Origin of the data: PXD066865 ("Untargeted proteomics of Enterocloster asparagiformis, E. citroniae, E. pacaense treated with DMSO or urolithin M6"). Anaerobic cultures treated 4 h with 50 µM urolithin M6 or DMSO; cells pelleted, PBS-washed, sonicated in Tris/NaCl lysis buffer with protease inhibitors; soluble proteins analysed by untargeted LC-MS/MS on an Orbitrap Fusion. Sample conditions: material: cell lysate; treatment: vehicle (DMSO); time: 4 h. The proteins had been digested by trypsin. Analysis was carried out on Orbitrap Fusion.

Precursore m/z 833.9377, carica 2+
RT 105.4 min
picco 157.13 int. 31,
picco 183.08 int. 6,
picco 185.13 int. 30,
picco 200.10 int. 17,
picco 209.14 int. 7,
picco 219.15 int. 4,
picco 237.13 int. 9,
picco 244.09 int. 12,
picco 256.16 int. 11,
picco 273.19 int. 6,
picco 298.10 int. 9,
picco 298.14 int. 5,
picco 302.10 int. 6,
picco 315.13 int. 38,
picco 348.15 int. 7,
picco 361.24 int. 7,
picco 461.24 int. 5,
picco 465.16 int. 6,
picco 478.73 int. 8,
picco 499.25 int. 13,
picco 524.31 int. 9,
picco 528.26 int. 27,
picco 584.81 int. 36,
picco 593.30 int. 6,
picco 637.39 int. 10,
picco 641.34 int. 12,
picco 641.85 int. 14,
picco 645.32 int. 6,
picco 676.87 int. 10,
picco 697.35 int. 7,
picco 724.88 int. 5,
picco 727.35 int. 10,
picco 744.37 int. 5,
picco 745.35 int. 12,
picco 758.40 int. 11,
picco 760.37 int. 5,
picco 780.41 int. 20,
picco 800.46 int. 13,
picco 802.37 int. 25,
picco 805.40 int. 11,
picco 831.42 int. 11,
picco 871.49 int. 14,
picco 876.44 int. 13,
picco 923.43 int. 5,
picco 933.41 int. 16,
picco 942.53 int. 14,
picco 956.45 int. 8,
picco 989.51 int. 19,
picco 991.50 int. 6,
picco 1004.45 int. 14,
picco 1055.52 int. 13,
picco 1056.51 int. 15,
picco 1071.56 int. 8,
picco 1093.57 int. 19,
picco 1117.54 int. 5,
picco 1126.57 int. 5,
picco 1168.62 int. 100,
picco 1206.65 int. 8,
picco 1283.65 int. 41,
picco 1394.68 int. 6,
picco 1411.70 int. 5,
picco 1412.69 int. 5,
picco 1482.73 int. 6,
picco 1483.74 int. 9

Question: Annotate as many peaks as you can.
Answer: 361.24 y3 | 524.31 y4 | 637.39 y5 | 800.46 y6 | 871.49 y7 | 942.53 y8 | 1071.56 y9 | 1168.62 y10 | 584.81 y10++ | 1283.65 y11 | 1411.70 y12 | 1482.73 y13 | 185.13 b2 | 256.16 b3 | 499.25 b5 | 1394.68 y12-NH3 | 697.35 y12-H2O++ | 157.13 a2 | 200.10 int AQ | 244.09 int QD | 298.14 int PEA | 315.13 int AQD | 645.32 int PEAAYL | 1412.69 y12 isotope | 1483.74 y13 isotope

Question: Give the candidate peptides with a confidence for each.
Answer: AIAQDPEAAYLYTIK
Probability: 0.99

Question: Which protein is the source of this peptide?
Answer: Malate dehydrogenase (Oxaloacetate-decarboxylating) (ABID13_000037, A0A3E2VGM9, Enterocloster citroniae), residues 46 to 60.

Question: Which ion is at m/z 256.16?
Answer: Peak m/z 256.16 -> b3: the first 3 residues (AIA), charge 1+.

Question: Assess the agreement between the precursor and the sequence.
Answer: Computed m/z 833.9380, giving -0.3 ppm error.

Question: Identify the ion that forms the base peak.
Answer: The signal at m/z 1168.62 corresponds to y10, namely the last 10 residues (PEAAYLYTIK), charge 1+.